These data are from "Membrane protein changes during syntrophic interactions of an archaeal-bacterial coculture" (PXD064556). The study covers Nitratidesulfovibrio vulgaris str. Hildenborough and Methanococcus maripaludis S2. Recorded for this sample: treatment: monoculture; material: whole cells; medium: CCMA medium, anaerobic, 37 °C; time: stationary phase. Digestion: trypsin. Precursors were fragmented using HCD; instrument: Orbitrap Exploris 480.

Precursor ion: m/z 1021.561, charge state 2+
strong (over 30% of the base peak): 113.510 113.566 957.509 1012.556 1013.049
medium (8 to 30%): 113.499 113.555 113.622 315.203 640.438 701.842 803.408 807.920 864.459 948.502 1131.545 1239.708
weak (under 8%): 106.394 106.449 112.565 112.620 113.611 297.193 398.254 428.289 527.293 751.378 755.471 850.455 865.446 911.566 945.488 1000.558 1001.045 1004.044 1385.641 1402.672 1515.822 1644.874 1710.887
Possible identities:
  GALREFEAAGERDVILPAK (confidence 99%)
Modified residues: none
Formula: C90H148N26O28
Monoisotopic mass: 2041.0956 Da
Intensity explained: 50%
Bonds covered: 11 of 18
From protein: Methyl-coenzyme M reductase subunit alpha (mcrA, Q6LWZ5)
Species: Methanococcus maripaludis
Observed mass: 2041.107 Da
Fragment matches: 315.203 (y(3)); 428.289 (y(4)); 640.438 (y(6)); 755.471 (y(7)); 911.566 (y(8)); 1239.708 (y(12)); 1515.822 (y(14)); 1644.874 (y(15)); 398.254 (b(4)); 527.293 (b(5)); 803.408 (b(7)); 945.488 (b(9)); 1131.545 (b(11)); 1402.672 (b(13)); 701.842 (b(13)^2); 751.378 (b(14)^2); 807.920 (b(15)^2); 864.459 (b(16)^2); 948.502 (b(18)^2); 297.193 (y(3)-H2O); 1385.641 (b(13)-NH3); 1710.887 (b(16)-NH3); 1012.556 (prec-H2O^2); 1013.049 (prec-NH3^2)